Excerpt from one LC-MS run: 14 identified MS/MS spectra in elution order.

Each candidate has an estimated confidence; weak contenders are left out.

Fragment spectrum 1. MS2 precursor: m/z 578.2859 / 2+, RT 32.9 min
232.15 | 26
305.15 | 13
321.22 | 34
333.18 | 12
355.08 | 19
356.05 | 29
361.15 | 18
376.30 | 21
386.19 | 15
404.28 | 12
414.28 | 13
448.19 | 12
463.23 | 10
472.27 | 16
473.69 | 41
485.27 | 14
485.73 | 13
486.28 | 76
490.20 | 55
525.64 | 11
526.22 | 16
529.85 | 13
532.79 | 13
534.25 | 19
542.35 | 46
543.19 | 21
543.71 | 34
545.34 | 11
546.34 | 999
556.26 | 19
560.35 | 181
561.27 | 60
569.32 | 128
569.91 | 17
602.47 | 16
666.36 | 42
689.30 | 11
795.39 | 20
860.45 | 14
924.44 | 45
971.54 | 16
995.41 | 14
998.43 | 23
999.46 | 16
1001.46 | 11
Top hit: (+304.21)-VM(+15.99)DEEGR [very likely]
Mods: a TMTpro tag on the N-terminus and oxidation on M2
Explained peaks:
ion	m/z
y2	232.15
a1	376.30
y4	490.20
p-H2O 2+	569.32
b3	666.36
b4	795.39
b5	924.44

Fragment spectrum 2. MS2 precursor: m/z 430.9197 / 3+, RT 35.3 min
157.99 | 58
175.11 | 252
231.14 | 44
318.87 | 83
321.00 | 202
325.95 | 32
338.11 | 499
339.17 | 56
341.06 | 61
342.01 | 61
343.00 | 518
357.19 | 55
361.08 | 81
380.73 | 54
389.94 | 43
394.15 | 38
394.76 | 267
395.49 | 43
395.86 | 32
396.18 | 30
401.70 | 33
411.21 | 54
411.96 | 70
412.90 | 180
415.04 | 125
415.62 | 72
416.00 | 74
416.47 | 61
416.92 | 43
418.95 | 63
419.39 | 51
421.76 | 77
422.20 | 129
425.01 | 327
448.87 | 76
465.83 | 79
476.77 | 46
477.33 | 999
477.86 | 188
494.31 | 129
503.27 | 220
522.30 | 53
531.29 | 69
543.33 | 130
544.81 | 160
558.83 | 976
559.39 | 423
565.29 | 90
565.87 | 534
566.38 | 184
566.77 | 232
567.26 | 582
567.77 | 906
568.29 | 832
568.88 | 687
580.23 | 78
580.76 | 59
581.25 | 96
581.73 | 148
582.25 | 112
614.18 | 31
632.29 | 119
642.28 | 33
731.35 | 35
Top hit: (+304.21)-RVVEAAGER [near certain]
Mods: a TMTpro tag on the N-terminus
Explained peaks:
ion	m/z
y1	175.11
y3	361.08
b4 2+	394.76
p-H2O 3+	425.01
b6 2+	465.83
b7 2+	494.31
y5	503.27
b2-NH3	543.33
b8 2+	558.83
y6	632.29
y7	731.35

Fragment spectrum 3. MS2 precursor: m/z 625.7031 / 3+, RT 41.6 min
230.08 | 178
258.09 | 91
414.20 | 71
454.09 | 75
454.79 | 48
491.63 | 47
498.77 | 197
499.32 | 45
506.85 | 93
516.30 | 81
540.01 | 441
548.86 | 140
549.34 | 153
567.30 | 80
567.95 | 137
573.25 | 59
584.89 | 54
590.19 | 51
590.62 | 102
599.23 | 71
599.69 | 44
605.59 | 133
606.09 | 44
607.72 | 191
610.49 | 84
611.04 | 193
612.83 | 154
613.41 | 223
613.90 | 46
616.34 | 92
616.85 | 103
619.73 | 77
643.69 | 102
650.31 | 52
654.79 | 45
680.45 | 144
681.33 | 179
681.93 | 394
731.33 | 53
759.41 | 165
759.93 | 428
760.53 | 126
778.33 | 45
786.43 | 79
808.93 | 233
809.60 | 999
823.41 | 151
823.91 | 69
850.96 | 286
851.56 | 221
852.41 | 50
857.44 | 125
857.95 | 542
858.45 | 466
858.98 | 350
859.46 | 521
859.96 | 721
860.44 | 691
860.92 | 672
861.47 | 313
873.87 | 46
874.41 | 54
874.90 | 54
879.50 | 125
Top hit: (+304.21)-SATK(+304.21)PHEIVER [very likely]
Mods: a TMTpro tag on the N-terminus and a TMTpro tag on K4
Explained peaks:
ion	m/z
b4 2+	498.77
y4	516.30
b10 3+	567.95
b6 2+	616.34
b7 2+	680.45
b9 2+	786.43
b10 2+	850.96
y7	879.50

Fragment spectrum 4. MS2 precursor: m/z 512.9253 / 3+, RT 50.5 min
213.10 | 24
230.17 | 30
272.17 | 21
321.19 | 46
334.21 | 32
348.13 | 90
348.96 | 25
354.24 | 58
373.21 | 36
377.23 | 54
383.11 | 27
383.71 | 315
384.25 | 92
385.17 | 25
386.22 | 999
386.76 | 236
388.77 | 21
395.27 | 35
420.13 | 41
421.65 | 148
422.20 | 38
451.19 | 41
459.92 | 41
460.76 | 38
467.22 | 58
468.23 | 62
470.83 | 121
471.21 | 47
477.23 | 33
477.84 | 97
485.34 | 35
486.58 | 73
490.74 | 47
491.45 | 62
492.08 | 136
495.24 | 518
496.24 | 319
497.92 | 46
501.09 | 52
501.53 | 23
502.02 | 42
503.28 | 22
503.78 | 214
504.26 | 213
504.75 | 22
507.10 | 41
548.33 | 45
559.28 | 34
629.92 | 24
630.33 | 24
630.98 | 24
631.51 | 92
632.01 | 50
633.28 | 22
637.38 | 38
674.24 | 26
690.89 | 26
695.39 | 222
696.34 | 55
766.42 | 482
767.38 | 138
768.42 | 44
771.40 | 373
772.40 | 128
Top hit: (+304.21)-EGGFAPDGETPR [near certain]
Mods: a TMTpro tag on the N-terminus
Explained peaks:
ion	m/z
y2	272.17
y3	373.21
b5 2+	383.71
y7 2+	386.22
y8 2+	421.65
b2	491.45
y9 2+	495.24
b3	548.33
y5	559.28
y6	674.24
b4	695.39
b4 M+1	696.34
b5	766.42
b5 M+1	767.38
y7	771.40
y7 M+1	772.40

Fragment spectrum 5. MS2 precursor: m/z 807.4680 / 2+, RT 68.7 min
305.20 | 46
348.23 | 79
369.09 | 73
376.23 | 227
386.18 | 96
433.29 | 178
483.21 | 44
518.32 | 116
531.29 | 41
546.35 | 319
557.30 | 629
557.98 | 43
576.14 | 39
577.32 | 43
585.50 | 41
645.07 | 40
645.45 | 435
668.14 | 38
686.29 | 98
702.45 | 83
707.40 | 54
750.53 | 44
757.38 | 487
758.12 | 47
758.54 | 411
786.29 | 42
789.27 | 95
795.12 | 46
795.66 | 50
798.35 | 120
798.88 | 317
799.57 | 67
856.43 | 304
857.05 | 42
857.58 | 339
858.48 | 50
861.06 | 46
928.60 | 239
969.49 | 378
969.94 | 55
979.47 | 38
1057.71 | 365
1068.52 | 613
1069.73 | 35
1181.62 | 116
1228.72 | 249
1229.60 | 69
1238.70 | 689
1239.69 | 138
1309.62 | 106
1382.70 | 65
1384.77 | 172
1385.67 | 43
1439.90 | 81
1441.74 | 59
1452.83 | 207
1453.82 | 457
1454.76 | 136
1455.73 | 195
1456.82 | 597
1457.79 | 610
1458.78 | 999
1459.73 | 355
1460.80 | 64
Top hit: (+304.21)-AGIVLVAEGNPNR [near certain]
Mods: a TMTpro tag on the N-terminus
Explained peaks:
ion	m/z
a1	348.23
y3-NH3	369.09
b1	376.23
y3	386.18
b2	433.29
y4-NH3	483.21
a3	518.32
b3	546.35
y5	557.30
b4	645.45
y6	686.29
y7	757.38
p-H2O 2+	798.88
y8	856.43
b6	857.58
b6 M+1	858.48
b7	928.60
y9	969.49
b8	1057.71
y10	1068.52
y11	1181.62
b10	1228.72
b10 M+1	1229.60
y12	1238.70
y12 M+1	1239.69
b12	1439.90

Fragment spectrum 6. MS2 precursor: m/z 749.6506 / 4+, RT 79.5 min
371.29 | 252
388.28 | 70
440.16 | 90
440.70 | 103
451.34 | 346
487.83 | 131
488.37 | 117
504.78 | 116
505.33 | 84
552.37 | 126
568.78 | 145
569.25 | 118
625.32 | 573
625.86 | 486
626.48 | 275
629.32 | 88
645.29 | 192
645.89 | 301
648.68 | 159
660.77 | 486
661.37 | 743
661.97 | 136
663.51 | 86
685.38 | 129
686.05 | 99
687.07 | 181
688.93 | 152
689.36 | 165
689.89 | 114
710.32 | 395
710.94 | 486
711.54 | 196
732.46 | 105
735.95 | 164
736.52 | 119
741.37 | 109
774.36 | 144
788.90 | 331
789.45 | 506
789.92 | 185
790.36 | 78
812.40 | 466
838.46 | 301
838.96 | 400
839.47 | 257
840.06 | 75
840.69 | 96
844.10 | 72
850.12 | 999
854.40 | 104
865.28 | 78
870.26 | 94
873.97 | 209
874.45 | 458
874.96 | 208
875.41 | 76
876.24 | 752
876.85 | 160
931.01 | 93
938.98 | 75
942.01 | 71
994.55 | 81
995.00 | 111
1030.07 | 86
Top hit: (+304.21)-M(+15.99)EANLEQLAVAESWENGK(+304.21)PVR [very likely]
Mods: a TMTpro tag on the N-terminus, oxidation on M1 and a TMTpro tag on K18
Explained peaks:
ion	m/z
y3	371.29
y6 2+	487.83
y7 2+	552.37
y9 2+	688.93
b10 2+	710.32
y11 2+	788.90
y12 2+	838.96
y13 2+	874.45
y14 2+	931.01
y15 2+	995.00

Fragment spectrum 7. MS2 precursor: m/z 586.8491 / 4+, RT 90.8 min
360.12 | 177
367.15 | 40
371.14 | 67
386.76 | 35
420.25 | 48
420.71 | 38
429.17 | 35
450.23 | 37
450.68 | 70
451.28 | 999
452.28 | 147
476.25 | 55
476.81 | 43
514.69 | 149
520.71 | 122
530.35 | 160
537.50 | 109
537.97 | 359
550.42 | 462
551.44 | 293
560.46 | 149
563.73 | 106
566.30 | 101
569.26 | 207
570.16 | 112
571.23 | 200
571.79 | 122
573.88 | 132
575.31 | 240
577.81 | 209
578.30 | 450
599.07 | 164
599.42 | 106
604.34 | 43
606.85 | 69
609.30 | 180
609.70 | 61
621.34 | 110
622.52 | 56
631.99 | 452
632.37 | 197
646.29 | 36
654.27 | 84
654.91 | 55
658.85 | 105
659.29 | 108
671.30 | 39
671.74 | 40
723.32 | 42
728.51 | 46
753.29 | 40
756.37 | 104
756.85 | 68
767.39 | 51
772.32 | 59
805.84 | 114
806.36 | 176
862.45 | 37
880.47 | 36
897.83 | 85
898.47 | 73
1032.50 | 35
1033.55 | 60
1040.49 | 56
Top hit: (+304.21)-SGEPPQQLAELGVLAVK(+304.21) [very likely]
Mods: a TMTpro tag on the N-terminus and a TMTpro tag on K17
Explained peaks:
ion	m/z
y1	451.28
y1 M+1	452.28
y2	550.42
b8 2+	571.23
b3	578.30
y3-NH3	604.34
b9 2+	606.85
y3	621.34
y3 M+1	622.52
y10 2+	659.29
b10 2+	671.30
b12 2+	756.37
b5	772.32
b13 2+	806.36
b14 2+	862.45
b15 2+	897.83

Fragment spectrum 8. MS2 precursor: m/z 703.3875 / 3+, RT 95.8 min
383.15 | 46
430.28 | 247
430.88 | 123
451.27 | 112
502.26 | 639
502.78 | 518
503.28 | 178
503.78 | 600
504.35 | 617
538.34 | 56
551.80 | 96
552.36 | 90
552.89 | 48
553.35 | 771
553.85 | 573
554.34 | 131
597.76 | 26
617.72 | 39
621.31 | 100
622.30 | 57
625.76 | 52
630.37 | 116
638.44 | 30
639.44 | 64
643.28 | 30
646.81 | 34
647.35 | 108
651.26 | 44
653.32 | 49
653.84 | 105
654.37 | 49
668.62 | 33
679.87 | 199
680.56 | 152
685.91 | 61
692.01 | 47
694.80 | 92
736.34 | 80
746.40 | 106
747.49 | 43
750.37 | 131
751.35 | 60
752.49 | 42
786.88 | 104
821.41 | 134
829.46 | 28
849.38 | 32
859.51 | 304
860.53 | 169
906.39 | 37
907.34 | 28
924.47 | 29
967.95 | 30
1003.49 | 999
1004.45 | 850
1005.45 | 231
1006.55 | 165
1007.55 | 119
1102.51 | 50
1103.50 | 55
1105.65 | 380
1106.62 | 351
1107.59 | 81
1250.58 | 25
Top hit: (+304.21)-VDLGGLFVPGVEGM(+15.99)ELR [near certain]
Mods: a TMTpro tag on the N-terminus and oxidation on M14
Explained peaks:
ion	m/z
b6 2+	430.28
y9 2+	502.26
b7 2+	503.78
y10 2+	551.80
b8 2+	553.35
y5	621.31
b10 2+	630.37
b11 2+	679.87
b5	746.40
b5 M+1	747.49
y6	750.37
y6 M+1	751.35
y15-NH3 2+ or y15-H2O 2+	786.88
y7	849.38
b6	859.51
b6 M+1	860.53
y8	906.39
y9	1003.49
y10	1102.51
b8	1105.65

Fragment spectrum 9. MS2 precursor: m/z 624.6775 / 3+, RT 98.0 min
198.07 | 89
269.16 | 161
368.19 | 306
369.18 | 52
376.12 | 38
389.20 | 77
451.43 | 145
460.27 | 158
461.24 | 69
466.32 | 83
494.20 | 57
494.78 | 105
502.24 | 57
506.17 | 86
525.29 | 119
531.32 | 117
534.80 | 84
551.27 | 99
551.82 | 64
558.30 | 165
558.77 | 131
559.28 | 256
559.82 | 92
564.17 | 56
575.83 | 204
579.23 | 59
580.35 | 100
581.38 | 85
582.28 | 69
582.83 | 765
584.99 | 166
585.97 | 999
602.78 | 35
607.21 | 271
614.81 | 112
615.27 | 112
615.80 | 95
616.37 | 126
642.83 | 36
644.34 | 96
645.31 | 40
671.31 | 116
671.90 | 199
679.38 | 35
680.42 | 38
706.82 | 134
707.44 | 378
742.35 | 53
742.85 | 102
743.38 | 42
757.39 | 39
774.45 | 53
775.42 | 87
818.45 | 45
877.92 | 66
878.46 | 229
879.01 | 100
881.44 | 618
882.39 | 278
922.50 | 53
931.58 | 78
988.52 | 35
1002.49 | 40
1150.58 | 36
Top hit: (+304.21)-DGSFQYLLIAADRV [very likely]
Mods: a TMTpro tag on the N-terminus
Explained peaks:
ion	m/z
y3	389.20
y4	460.27
y5	531.32
b7 2+	558.30
b3	564.17
b8 2+	614.81
y6	644.34
y6 M+1	645.31
b9 2+	671.31
b10 2+	706.82
b11 2+	742.85
y7	757.39
b13 2+	878.46
b6	1002.49

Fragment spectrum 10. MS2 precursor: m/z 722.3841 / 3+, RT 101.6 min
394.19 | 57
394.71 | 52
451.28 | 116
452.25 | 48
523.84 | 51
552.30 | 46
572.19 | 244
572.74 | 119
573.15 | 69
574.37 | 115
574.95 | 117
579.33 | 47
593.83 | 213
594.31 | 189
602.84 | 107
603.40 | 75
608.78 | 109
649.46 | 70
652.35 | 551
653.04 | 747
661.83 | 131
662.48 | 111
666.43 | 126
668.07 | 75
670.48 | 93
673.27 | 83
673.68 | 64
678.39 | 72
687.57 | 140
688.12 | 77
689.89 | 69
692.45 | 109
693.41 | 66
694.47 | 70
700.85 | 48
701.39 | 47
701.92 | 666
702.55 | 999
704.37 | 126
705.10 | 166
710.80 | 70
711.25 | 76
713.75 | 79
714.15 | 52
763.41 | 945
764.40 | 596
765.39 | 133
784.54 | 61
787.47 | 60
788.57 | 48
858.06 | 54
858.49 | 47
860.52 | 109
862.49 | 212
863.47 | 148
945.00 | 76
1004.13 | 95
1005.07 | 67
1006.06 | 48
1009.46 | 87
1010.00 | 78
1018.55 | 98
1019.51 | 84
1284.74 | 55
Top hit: (+304.21)-LDLDVWTGVVPSWM(+15.99)AR [very likely]
Mods: a TMTpro tag on the N-terminus and oxidation on M14
Explained peaks:
ion	m/z
y4	579.33
b8-H2O 2+	593.83
b8 2+	602.84
b9 2+	652.35
y5	666.43
b10 2+	701.92
y6	763.41
y6 M+1	764.40
b5	860.52
y7	862.49
y7 M+1	863.47
y9	1018.55

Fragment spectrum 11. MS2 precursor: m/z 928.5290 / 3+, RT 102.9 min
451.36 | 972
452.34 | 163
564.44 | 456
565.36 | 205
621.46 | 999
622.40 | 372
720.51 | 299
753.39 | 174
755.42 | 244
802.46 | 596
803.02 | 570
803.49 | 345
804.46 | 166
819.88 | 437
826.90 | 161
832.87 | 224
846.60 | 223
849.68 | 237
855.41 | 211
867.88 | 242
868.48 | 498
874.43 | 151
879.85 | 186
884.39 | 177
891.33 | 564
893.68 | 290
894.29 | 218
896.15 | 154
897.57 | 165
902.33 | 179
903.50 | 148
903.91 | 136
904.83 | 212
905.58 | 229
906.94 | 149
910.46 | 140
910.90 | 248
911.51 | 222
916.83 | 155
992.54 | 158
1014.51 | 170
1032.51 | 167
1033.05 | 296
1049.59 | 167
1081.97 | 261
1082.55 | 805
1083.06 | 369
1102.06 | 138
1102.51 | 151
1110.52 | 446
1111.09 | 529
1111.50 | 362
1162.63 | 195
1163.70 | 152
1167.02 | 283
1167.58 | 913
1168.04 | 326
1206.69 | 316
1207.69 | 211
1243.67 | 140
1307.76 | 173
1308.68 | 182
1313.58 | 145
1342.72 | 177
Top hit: (+304.21)-AM(+15.99)LGDIATLTGGTVIAEEVGLK(+304.21) [very likely]
Mods: a TMTpro tag on the N-terminus, oxidation on M2 and a TMTpro tag on K22
Explained peaks:
ion	m/z
y1	451.36
y1 M+1	452.34
y2	564.44
y2 M+1	565.36
y3	621.46
y3 M+1	622.40
y4	720.51
b14-H2O 2+	802.46
y5	849.68
b15 2+	868.48
b7	992.54
y7	1049.59
b19 2+	1082.55
b20 2+	1111.09
y8	1162.63
y8 M+1	1163.70
b21 2+	1167.58
b9	1206.69
b9 M+1	1207.69
b10	1307.76

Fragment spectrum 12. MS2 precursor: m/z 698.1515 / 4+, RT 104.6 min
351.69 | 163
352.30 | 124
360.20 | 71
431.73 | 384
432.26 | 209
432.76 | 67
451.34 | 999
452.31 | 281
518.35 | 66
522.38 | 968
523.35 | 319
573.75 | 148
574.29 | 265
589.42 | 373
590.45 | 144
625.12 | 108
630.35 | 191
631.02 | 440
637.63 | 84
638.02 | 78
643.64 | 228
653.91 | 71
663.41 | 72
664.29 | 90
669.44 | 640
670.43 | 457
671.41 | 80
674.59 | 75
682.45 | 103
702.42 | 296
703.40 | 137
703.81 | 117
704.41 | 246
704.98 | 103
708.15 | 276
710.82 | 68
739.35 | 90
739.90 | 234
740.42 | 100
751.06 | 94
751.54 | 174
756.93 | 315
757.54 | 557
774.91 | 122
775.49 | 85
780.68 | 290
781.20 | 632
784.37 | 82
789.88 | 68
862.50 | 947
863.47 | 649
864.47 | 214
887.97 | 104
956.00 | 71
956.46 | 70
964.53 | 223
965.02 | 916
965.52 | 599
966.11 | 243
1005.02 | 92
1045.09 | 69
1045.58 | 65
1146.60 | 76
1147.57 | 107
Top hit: (+304.21)-VNALC(+57.02)PGPVNTPLLQELFAK(+304.21) [very likely]
Mods: a TMTpro tag on the N-terminus, carbamidomethylation on C5 and a TMTpro tag on K20
Explained peaks:
ion	m/z
y1	451.34
y1 M+1	452.31
b2	518.35
y2	522.38
y2 M+1	523.35
b3	589.42
b3 M+1	590.45
y3	669.44
b4	702.42
b4 M+1	703.40
b5	862.50
b5 M+1	863.47
y13 2+	887.97
y15 2+	965.02
b16 2+	1005.02

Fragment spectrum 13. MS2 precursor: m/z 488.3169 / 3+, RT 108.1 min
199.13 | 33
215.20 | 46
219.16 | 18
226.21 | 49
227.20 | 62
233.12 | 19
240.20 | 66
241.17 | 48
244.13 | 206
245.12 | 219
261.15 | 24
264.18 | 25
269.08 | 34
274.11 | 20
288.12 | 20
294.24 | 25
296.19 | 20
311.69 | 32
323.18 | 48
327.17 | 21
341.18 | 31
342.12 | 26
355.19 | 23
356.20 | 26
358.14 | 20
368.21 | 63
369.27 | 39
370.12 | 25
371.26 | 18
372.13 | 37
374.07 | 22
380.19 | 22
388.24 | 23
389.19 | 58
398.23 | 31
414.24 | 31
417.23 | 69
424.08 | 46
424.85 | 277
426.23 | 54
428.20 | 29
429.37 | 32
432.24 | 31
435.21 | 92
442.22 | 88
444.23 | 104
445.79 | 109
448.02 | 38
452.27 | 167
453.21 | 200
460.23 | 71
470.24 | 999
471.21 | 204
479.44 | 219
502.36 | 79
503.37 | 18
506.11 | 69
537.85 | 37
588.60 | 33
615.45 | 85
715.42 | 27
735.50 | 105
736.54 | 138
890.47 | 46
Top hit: (+304.21)-VAM(+15.99)LLLLTLR [very likely]
Mods: a TMTpro tag on the N-terminus and oxidation on M3
Explained peaks:
ion	m/z
y2	288.12
y3	389.19
b5 2+	424.85
y4	502.36
y4 M+1	503.37
y5	615.45
b4	735.50

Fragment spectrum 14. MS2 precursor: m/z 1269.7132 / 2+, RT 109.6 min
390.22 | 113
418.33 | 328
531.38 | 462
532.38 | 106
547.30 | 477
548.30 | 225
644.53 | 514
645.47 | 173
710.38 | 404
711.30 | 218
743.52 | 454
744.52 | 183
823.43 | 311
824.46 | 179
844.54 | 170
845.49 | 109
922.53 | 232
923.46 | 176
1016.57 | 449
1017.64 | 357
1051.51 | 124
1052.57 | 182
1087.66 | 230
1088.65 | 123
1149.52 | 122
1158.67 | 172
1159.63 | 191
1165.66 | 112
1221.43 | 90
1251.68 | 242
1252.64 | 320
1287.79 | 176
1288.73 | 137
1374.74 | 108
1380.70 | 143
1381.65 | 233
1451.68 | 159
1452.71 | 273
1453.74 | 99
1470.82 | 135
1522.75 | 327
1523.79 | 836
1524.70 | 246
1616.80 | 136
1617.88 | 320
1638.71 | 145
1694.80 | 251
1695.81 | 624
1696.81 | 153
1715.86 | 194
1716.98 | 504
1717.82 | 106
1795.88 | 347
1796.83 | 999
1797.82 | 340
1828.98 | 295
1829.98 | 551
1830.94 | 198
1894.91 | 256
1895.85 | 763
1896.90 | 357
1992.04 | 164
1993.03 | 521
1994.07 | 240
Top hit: (+304.21)-ILIVTGDAAESLEVLYPFQR [near certain]
Mods: a TMTpro tag on the N-terminus
Explained peaks:
ion	m/z
a1	390.22
b1	418.33
b2	531.38
b2 M+1	532.38
y4	547.30
y4 M+1	548.30
b3	644.53
b3 M+1	645.47
y5	710.38
y5 M+1	711.30
b4	743.52
b4 M+1	744.52
y6	823.43
y6 M+1	824.46
b5	844.54
b5 M+1	845.49
y7	922.53
y7 M+1	923.46
b7	1016.57
b7 M+1	1017.64
y8	1051.51
b8	1087.66
b8 M+1	1088.65
b9	1158.67
y10	1251.68
b10	1287.79
b10 M+1	1288.73
b11	1374.74
y11	1380.70
y12	1451.68
y13	1522.75
b13	1616.80
y15	1694.80
b14	1715.86
y16	1795.88
b15	1828.98
y17	1894.91
b16	1992.04

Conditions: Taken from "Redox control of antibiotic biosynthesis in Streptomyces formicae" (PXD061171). This one is from Streptomyces formicae. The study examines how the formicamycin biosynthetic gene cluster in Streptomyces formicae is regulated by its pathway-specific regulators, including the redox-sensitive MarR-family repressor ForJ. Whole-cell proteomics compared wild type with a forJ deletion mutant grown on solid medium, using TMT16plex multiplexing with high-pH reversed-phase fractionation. Sample conditions: material: whole-cell biomass; medium: SFM agar; time: 5 days growth. Proteins were proteolysed with trypsin. Precursors were fragmented using CID; instrument: Orbitrap Eclipse. MS2 resolution: low (0.5 m/z tolerance).